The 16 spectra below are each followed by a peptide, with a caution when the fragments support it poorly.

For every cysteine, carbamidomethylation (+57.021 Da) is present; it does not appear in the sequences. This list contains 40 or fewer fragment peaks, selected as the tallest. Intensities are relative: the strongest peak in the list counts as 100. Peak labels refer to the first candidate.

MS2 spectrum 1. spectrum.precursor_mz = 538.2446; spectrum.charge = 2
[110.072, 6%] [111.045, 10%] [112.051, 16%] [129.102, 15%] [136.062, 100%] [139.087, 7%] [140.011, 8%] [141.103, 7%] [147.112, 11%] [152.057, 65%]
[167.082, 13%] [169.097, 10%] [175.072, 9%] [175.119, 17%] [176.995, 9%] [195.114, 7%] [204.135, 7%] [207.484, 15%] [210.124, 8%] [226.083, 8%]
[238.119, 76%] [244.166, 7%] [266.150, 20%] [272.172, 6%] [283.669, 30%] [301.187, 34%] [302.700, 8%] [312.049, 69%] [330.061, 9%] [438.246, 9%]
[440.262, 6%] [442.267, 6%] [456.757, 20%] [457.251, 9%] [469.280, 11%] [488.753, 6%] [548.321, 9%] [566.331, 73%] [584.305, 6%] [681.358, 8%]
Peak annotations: y1 = 147.112, y2 = 204.135, y3 = 301.187, y5 = 469.280, y6 = 566.331, y6++ = 283.669, b2 = 175.072, y1-H2O = 129.102, internal PAP = 266.150
Top candidate: SSS(+79.97)PAPPAPGK
ID confidence: 95%
Competing matches: none
Modified residues: phosphorylation on S3
Precursor mass error: -0.0 ppm
Bonds covered: 6 of 10
Observed mass: 1074.475 Da

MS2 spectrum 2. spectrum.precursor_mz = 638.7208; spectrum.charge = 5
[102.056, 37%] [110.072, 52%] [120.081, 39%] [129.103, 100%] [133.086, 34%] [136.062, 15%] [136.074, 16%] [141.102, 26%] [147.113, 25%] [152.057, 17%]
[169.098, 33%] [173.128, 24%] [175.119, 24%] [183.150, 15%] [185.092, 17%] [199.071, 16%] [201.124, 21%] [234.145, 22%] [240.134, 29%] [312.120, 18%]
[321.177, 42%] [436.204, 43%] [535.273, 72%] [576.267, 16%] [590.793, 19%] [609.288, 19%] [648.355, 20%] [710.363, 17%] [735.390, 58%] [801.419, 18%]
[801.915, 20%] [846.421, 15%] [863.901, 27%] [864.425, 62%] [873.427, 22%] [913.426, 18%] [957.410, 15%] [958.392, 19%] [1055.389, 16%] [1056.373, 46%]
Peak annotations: none made
Top candidate: no peptide assigned
Observed mass: 3188.568 Da

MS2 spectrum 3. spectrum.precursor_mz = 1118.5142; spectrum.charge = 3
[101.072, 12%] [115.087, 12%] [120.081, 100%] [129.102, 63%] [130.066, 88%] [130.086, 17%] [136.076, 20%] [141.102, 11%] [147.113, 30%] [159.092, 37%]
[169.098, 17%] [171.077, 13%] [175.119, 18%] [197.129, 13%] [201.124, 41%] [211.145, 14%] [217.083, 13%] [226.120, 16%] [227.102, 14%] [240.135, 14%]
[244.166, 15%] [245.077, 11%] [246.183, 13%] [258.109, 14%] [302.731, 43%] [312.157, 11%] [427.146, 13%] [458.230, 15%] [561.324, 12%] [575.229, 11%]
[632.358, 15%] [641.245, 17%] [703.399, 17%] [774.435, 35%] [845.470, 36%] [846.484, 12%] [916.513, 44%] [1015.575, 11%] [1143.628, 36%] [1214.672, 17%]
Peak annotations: none made
Top candidate: no peptide assigned
Observed mass: 3352.521 Da

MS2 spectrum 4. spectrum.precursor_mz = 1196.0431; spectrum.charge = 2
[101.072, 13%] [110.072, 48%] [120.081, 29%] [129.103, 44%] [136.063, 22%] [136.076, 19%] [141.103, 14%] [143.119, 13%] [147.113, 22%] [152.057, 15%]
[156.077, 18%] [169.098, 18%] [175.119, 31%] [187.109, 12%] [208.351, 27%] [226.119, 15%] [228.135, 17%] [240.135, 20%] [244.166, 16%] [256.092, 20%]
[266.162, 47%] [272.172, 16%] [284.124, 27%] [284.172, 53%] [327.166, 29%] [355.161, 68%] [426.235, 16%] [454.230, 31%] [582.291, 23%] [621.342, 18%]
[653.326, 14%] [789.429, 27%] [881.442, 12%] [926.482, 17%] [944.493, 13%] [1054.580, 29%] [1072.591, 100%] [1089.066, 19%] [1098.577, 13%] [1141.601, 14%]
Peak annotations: none made
Top candidate: unidentified
Observed mass: 2390.072 Da

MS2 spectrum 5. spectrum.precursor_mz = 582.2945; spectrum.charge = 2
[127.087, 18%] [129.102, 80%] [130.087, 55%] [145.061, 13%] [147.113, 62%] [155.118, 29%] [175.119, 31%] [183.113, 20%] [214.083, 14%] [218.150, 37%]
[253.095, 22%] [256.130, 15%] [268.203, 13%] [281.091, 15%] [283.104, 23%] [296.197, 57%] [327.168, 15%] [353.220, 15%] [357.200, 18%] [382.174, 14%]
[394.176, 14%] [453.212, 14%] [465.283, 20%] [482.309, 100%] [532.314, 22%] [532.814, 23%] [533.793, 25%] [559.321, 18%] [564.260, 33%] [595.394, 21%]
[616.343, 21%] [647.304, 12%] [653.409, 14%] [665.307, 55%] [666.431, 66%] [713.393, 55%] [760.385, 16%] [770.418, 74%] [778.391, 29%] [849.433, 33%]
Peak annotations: y1 = 175.119, y4 = 482.309, y5 = 595.394, y6 = 666.431, b2 = 145.061, y4-NH3 = 465.283, b3-H3PO4 = 214.083
Top candidate: SGS(+79.97)SVALPPLR
ID confidence: 55%
Competing matches: SGSS(+79.97)VALPPLR, 40%; S(+79.97)GSSVALPPLR, 5%
Localization is not certain.
Observed mass: 1162.574 Da

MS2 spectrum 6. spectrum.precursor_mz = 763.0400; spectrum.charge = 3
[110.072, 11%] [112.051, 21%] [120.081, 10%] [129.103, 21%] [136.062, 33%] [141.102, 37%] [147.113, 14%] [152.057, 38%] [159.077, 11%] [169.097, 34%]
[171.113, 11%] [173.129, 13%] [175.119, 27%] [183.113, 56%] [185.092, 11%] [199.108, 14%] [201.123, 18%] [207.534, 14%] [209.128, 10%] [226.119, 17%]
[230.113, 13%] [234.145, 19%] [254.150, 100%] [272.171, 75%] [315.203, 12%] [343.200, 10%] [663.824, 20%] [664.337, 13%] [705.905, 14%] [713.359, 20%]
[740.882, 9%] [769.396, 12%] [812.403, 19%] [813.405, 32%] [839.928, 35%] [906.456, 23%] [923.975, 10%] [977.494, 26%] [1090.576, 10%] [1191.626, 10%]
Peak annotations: y1 = 175.119, b2 = 201.123, b3 = 272.171, b4 = 343.200, y7-H3PO4 = 769.396, y8-H3PO4 = 906.456, y9-H3PO4 = 977.494, y10-H3PO4 = 1090.576, y11-H3PO4 = 1191.626, y14-H3PO4++ = 740.882, y16-H3PO4++ = 839.928, y18-H3PO4++ = 923.975, b2-H2O = 183.113, b3-H2O = 254.150, a2 = 173.129, a4 = 315.203, internal AP-CO = 141.102, internal SA = 159.077, internal AP = 169.097, internal PT-CO = 171.113, internal PT = 199.108, internal SAA = 230.113, imm(H) = 110.072
Top candidate: LSAAPAPTSTTTIAHSNNIS(+79.97)PR
ID confidence: 90%
Competing matches: LSAAPAPTSTTTIAHS(+79.97)NNISPR, 10%
Localization is not certain.
Modified residues: phosphorylation on S20
Precursor mass error: -1.0 ppm
Bonds covered: 4 of 21
Observed mass: 2286.098 Da

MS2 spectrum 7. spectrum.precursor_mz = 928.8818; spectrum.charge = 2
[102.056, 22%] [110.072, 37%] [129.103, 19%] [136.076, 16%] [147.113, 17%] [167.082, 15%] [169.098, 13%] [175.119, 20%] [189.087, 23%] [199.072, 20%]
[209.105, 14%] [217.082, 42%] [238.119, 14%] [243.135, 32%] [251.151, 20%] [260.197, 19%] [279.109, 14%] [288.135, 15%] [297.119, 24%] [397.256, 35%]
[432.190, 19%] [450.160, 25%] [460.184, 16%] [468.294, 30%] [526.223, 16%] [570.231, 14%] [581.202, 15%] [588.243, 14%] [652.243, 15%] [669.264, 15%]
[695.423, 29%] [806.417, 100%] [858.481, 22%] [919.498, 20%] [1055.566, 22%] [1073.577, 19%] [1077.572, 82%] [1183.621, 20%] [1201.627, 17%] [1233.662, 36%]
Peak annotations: none made
Top candidate: unknown
Observed mass: 1855.749 Da

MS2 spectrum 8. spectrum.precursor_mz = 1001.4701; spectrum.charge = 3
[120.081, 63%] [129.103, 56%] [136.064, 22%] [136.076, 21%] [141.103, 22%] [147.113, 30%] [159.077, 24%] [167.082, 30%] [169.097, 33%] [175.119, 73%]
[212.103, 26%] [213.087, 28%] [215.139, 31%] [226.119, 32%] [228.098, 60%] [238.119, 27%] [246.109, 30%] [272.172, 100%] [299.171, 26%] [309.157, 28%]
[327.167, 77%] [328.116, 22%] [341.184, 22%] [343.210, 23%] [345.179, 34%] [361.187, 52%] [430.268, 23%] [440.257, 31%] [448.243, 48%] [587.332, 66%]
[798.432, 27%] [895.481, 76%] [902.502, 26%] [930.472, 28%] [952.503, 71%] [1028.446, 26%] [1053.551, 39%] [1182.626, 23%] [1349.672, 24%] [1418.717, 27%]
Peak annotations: none made
Top candidate: unassigned
Observed mass: 3001.388 Da

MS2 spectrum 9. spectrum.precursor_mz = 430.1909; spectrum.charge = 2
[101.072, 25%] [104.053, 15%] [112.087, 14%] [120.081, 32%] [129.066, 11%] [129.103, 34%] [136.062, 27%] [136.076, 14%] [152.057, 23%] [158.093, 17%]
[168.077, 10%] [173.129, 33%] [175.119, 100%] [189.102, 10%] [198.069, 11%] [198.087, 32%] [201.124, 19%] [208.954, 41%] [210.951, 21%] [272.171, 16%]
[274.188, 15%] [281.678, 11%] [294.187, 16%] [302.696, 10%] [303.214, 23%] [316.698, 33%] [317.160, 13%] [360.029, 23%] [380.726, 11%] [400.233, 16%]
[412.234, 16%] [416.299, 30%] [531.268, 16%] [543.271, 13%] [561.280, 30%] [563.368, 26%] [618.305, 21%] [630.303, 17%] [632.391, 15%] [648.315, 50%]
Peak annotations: y1 = 175.119, y2 = 274.188, b2 = 201.124, y1-NH3 = 158.093, y5-H3PO4 = 561.280, y6-H3PO4 = 648.315, a2 = 173.129, imm(M) = 104.053, imm(R-NH3) = 112.087
Top candidate: LSMS(+79.97)SVR
ID confidence: 55%
Competing matches: LSMSS(+79.97)VR, 40%
Localization is not certain.
Observed mass: 858.367 Da

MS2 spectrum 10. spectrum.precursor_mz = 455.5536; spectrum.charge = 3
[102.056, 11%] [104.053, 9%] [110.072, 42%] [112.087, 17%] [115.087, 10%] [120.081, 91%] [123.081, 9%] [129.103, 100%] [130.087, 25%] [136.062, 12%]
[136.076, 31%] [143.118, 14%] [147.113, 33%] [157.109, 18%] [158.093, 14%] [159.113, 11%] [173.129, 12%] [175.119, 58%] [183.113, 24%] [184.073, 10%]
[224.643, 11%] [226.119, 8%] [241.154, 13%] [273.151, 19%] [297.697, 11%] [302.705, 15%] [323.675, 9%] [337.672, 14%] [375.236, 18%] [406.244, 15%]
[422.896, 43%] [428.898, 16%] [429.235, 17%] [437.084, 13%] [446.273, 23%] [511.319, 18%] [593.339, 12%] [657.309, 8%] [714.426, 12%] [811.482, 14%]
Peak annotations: y1 = 175.119, y3 = 375.236, y4 = 446.273, y5 = 593.339, b2++ = 157.109, y1-NH3 = 158.093, b4-H3PO4++ = 273.151, b5-H3PO4++ = 337.672, prec-H3PO4+++ = 422.896, imm(E) = 102.056, imm(R-NH3) = 112.087, imm(F) = 120.081, imm(Y) = 136.076
Top candidate: RRYS(+79.97)EFASLR
ID confidence: 99%
Competing matches: none
Modified residues: phosphorylation on S4
Precursor mass error: -0.6 ppm
Bonds covered: 5 of 9
Observed mass: 1363.639 Da

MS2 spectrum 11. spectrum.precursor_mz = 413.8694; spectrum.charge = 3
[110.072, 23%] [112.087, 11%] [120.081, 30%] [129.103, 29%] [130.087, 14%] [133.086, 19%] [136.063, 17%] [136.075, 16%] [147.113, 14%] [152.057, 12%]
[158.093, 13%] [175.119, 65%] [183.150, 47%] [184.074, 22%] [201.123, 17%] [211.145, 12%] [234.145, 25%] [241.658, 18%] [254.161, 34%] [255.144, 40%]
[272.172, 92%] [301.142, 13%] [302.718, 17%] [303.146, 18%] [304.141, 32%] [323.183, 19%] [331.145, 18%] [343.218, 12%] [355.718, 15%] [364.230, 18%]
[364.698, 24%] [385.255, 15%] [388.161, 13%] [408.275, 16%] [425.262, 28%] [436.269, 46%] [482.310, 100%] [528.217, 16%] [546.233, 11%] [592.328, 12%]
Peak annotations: none made
Top candidate: unassigned
Observed mass: 1238.586 Da

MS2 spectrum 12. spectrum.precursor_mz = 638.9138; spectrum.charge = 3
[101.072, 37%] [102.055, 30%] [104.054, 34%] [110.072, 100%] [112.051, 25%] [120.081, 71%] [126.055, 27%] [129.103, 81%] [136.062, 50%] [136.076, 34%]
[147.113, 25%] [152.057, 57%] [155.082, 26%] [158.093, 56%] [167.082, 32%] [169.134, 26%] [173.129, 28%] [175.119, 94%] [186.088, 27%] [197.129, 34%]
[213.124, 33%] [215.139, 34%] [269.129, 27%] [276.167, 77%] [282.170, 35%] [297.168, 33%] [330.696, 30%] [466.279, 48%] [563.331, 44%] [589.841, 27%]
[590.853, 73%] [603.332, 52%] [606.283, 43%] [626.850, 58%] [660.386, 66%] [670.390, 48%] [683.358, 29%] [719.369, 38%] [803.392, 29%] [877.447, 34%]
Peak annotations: none made
Top candidate: no confident match
Observed mass: 1913.720 Da

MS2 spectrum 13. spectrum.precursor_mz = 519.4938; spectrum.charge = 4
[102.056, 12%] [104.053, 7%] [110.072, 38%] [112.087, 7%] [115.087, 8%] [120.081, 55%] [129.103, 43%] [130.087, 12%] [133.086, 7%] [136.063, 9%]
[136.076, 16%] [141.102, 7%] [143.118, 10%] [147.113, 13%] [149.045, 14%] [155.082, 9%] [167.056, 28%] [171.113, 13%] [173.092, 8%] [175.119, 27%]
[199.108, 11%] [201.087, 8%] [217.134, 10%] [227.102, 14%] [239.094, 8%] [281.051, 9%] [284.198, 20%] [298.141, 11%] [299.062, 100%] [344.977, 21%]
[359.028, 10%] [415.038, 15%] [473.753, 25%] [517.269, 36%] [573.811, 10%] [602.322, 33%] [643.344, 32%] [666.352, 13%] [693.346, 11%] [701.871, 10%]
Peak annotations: none made
Top candidate: no peptide assigned
Observed mass: 2073.946 Da

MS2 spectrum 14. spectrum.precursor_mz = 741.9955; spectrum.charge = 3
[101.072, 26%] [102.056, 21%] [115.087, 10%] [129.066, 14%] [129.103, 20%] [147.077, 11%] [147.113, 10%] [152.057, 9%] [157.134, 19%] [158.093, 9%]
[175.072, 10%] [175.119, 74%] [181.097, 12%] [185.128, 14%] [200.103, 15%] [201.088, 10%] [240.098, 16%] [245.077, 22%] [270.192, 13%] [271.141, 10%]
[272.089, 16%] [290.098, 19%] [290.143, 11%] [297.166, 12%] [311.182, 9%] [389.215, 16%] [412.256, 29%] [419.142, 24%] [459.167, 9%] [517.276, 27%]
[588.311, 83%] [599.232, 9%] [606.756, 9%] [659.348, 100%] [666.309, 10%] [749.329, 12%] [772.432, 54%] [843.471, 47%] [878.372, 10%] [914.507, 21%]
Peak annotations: y1 = 175.119, y2 = 290.143, y3 = 389.215, y4 = 517.276, y5 = 588.311, y6 = 659.348, y7 = 772.432, y8 = 843.471, y9 = 914.507, b2 = 175.072, b3 = 290.098, b4 = 419.142, y1-NH3 = 158.093, b3-H2O = 272.089, b6-H3PO4 = 599.232, a2 = 147.077, internal AL-CO = 157.134, internal AL = 185.128, internal QA = 200.103, internal AE = 201.088, internal DE = 245.077, internal QAA = 271.141, imm(Q) = 101.072, imm(E) = 102.056
Top candidate: SSDEPT(+79.97)PTSAEQAALAAQVDR
ID confidence: 65%
Competing matches: SSDEPTPTS(+79.97)AEQAALAAQVDR, 20%; SSDEPTPT(+79.97)SAEQAALAAQVDR, 10%
Localization is not certain.
Observed mass: 2222.965 Da

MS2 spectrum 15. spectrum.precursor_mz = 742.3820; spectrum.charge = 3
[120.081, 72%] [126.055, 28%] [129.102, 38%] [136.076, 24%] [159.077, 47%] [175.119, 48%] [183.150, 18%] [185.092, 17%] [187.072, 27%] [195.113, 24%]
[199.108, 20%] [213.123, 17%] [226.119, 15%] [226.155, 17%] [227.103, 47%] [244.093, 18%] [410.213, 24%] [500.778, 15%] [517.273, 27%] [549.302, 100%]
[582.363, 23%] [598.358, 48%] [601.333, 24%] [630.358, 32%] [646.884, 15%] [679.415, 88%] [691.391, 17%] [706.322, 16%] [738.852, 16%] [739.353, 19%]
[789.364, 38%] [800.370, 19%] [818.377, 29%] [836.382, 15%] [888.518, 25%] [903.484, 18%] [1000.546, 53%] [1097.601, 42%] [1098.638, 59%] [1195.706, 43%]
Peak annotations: none made
Top candidate: no confident match
Observed mass: 2224.124 Da

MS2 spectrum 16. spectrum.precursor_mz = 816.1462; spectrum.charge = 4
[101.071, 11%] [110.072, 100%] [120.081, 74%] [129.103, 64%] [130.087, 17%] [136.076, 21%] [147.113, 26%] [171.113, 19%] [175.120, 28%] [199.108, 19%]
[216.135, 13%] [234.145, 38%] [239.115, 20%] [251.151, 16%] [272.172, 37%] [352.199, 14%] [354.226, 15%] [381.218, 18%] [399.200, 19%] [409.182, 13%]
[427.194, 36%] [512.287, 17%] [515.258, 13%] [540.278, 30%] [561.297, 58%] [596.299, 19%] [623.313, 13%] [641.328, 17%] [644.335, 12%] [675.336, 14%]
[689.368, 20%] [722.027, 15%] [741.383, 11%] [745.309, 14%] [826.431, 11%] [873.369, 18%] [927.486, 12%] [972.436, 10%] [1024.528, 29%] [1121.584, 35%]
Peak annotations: none made
Top candidate: none found
Observed mass: 3260.556 Da

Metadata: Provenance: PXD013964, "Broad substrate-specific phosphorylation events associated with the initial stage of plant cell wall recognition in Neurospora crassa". Sample from Neurospora crassa. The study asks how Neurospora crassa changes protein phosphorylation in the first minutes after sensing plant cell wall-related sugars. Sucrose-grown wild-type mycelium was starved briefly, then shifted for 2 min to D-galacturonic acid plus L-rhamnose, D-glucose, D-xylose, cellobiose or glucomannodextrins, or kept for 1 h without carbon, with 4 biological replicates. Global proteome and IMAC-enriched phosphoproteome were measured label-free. Data were collected on Q Exactive.